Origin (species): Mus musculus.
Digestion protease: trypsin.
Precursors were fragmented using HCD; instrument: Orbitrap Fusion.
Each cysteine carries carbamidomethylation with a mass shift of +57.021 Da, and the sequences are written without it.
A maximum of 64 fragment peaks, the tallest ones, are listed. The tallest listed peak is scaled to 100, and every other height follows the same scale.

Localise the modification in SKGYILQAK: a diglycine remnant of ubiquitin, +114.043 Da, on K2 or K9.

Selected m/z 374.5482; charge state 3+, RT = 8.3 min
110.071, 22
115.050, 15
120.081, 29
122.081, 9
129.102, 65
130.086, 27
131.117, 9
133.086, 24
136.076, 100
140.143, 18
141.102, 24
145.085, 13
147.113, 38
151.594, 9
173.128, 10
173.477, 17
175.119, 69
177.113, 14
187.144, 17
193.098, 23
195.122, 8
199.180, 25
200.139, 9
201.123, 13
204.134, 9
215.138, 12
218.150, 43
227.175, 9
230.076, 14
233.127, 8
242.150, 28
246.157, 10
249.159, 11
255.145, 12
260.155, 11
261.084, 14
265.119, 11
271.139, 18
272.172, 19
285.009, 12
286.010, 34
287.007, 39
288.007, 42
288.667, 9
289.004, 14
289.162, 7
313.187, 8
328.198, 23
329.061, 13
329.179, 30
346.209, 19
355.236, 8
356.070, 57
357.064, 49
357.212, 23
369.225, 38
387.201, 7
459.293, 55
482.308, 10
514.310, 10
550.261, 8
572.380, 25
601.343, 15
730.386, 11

The assignment to K2 agrees with y1 at 147.113, y2 at 218.150 and y4 at 459.293, while the assignment to K9 does not. The residue carrying it is K2: SK(gg)GYILQAK.

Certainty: confident
Identified fragments: 136.076 (Imm-Y) | 129.102 (y1-18) | 459.293 (y4) | 218.150 (y2) | 147.113 (y1) | 329.179 (y3-17) | 130.086 (y1-17) | 572.380 (y5) | 328.198 (y3-18) | 346.209 (y3) | 201.123 (y2-17) | 200.139 (y2-18) | 550.261 (b4) | 355.236 (internal-ILQ) | 313.187 (internal-LQA) | 387.201 (b3)